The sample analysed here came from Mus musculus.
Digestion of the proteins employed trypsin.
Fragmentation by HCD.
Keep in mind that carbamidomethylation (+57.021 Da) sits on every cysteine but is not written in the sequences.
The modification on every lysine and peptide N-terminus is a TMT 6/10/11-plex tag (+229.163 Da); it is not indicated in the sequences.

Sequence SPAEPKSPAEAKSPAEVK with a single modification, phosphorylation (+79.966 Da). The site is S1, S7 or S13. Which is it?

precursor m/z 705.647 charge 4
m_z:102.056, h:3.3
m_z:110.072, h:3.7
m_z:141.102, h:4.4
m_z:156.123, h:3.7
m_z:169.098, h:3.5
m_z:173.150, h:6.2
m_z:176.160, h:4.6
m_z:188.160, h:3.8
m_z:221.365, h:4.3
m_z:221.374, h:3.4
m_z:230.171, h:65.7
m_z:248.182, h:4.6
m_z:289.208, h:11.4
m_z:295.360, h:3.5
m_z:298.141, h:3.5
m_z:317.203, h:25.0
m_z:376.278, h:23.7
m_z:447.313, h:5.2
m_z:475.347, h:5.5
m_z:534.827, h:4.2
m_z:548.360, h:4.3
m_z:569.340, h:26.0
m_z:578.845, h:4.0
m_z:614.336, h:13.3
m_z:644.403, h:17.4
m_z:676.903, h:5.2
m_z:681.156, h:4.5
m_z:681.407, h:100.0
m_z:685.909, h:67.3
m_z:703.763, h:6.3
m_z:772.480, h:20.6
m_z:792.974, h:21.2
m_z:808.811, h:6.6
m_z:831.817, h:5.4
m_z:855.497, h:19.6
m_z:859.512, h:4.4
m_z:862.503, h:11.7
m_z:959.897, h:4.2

The peptide is SPAEPKS(ph)PAEAKSPAEVK, with the modification on S7. Take b1 at 317.203, b6 2+ at 534.827 and b4 at 614.336: this evidence fits S7 and not S1. The signal assigned to y8 2+ at 644.403, y11 2+ at 792.974 and y6 at 859.512 is compatible with S7 and not with S13.

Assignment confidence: high
Peak labels: {"102.06": "immonium E", "230.17": "tag ion", "289.21": "a1", "298.14": "int. PAE", "317.20": "b1", "376.28": "y1", "475.35": "y2", "534.83": "b6 2+", "569.34": "b7-H3PO4 2+", "614.34": "b4", "644.40": "y8 2+", "681.16": "p-H3PO4 4+", "772.48": "y5", "792.97": "y11 2+", "859.51": "y6"}